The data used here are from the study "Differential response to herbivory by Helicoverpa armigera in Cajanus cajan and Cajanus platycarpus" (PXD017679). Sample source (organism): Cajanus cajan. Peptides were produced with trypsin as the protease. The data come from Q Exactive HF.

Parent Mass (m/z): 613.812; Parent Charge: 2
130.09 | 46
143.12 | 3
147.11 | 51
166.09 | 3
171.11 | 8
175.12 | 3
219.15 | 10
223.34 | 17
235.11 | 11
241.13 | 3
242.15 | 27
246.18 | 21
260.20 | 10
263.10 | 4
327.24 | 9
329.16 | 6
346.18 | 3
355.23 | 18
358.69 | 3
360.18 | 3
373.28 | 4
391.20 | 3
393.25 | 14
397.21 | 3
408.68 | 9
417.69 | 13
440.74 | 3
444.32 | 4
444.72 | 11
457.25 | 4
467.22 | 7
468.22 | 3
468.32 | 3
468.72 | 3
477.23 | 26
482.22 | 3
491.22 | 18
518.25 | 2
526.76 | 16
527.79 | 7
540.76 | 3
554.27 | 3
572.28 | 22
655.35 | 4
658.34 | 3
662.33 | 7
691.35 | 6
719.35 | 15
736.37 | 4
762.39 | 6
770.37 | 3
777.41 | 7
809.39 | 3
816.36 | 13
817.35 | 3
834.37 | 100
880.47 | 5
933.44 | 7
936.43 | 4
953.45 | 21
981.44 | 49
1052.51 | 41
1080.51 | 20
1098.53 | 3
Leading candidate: GDRKDFDFVK, very strong
Elemental formula: C55H83N15O17 | Intensity explained: 67% | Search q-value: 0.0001 | Source protein: NAD-dependent epimerase/dehydratase domain-containing protein (KK1_010573, A0A151TWC4) | Organism: Cajanus cajan | Observed mass: 1225.609 Da
Assigned peaks: y1-NH3 (130.09); y1 (147.11); DF-CO internal (235.11); y2 (246.18); DF internal (263.10); b3 (329.16); b6^2 (360.18); y3 (393.25); b7-H2O^2 (408.68); b7^2 (417.69); b4 (457.25); b8-H2O^2 (482.22); b8^2 (491.22); y8^2 (527.79); b9^2 (540.76); b5-H2O (554.27); b5 (572.28); y5 (655.35); a6 (691.35); b6 (719.35); y6 (770.37); b7-H2O (816.36); b7-NH3 (817.35); b7 (834.37); a8 (953.45); b8 (981.44); a9 (1052.51); b9 (1080.51)